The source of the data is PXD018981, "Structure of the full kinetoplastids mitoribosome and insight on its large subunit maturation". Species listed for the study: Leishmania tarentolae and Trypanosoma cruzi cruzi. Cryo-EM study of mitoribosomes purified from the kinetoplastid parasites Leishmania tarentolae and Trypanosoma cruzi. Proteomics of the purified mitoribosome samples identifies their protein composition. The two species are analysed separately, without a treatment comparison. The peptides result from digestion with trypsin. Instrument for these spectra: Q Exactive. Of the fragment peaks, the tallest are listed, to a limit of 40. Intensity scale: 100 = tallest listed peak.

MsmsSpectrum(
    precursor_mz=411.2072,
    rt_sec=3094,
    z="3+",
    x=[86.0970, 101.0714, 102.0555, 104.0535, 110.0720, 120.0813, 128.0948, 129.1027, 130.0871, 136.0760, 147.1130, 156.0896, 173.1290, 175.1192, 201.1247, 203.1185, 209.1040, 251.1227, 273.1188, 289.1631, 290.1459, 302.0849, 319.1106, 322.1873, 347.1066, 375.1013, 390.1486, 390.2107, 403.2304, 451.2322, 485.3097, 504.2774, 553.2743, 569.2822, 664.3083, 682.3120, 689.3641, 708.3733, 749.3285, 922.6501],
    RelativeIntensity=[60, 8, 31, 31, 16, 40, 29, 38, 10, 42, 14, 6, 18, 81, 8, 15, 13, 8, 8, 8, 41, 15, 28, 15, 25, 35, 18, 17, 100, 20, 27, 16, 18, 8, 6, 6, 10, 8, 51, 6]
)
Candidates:
1) AHLEVEYTNR, probability 0.99
Modifications: none
Calculated mass: 1230.5993 Da
Matched intensity: 35%
Taxon: Leishmania tarentolae
Observed mass: 1230.600 Da
Peak annotations: [(86.0970, "imm L/I"), (102.0555, "imm E"), (110.0720, "imm H"), (136.0760, "imm Y"), (175.1192, "y1"), (209.1040, "b2"), (289.1631, "y2"), (322.1873, "b3"), (390.2107, "y3"), (451.2322, "b4"), (553.2743, "y4"), (664.3083, "y5-H2O"), (682.3120, "y5")]